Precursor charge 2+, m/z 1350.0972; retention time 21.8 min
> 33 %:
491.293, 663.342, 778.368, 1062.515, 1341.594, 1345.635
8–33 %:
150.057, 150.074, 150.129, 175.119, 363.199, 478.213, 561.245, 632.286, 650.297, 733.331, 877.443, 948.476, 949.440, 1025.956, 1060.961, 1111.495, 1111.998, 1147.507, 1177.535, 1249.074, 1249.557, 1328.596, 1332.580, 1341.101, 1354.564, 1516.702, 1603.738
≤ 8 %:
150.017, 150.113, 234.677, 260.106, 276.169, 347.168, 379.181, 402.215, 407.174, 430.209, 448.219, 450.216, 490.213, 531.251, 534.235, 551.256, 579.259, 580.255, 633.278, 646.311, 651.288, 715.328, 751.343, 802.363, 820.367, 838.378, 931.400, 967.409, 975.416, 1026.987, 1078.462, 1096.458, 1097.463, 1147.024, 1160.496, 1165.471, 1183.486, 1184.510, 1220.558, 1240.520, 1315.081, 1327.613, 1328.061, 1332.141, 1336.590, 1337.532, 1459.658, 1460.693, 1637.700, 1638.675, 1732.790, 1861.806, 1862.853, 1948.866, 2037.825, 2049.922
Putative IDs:
* AMGFATATSEESGNPADNAVDGDKSTR (0.99)
Modified residues: none
Calculated mass: 2698.1777 Da
Error: +0.8 ppm
Share of listed intensity explained: 78%
Bond coverage: 23 of 26
Source protein: Glycoside hydrolase family 2 sugar binding (Amuc_0290, B2UMS6)
Protein positions: 57-83
Species: Akkermansia muciniphila
Precursor neutral mass: 2698.180 Da
Explained peaks: 175.119 y1, 276.169 y2, 363.199 y3, 491.293 y4, 663.342 y6, 778.368 y7, 877.443 y8, 948.476 y9, 1062.515 y10, 1177.535 y11, 1345.635 y13, 1459.658 y14, 1516.702 y15, 1603.738 y16, 802.363 y16²⁺, 1732.790 y17, 1861.806 y18, 931.400 y18²⁺, 1948.866 y19, 2049.922 y20, 1060.961 y21²⁺, 1111.495 y22²⁺, 1147.024 y23²⁺, 1220.558 y24²⁺, 1249.074 y25²⁺, 260.106 b3, 407.174 b4, 478.213 b5, 579.259 b6, 650.297 b7, 751.343 b8, 838.378 b9, 967.409 b10, 1096.458 b11, 1183.486 b12, 1240.520 b13, 1354.564 b14, 1637.700 b17, 646.311 y6-NH3, 1160.496 y11-NH3, 1327.613 y13-H2O, 1328.596 y13-NH3, 561.245 b6-H2O, 632.286 b7-H2O, 733.331 b8-H2O, 820.367 b9-H2O, 1078.462 b11-H2O, 1165.471 b12-H2O, 1337.532 b14-NH3, 379.181 a4, 450.216 a5, 1341.101 p-H2O²⁺, 1341.594 p-NH3²⁺, 1097.463 b11 isotope, 1111.998 y22²⁺ isotope

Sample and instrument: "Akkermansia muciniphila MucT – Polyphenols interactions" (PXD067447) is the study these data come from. Biological source: Akkermansia muciniphila ATCC BAA-835. The sample: strain: MucT (ATCC BAA-835); material: cells; medium: basal medium; treatment: vehicle control; time: 12 h. The protease used was trypsin. Spectra were recorded on Orbitrap Exploris 480 using HCD fragmentation.